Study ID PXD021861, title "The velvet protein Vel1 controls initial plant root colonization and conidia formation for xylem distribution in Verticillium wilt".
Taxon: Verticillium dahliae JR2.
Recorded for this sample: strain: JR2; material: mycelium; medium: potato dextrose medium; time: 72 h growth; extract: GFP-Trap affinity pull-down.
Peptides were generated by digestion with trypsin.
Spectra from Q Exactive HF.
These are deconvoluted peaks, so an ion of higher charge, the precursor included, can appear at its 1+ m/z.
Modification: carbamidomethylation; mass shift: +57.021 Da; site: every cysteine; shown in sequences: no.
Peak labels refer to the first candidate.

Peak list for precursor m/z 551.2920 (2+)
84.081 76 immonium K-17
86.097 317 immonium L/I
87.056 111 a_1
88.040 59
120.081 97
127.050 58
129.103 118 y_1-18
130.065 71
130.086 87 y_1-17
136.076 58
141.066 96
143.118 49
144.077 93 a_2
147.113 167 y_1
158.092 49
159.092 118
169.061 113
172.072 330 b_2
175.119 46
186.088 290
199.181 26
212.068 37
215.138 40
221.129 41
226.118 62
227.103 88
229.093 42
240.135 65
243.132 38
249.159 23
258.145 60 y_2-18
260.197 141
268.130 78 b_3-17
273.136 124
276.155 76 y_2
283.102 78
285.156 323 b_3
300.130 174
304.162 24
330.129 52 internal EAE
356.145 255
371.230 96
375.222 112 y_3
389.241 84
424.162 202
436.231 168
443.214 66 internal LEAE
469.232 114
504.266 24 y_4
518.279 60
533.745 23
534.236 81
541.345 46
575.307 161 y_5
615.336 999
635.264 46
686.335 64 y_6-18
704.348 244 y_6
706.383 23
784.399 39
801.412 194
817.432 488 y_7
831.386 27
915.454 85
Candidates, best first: {"NGLLEAEVEK": "99%"}
Error: -1.7 ppm; Explained intensity: 40%; Organism: Verticillium dahliae; Observed mass: 1100.569 Da; Order not shown by the fragments: N1-G2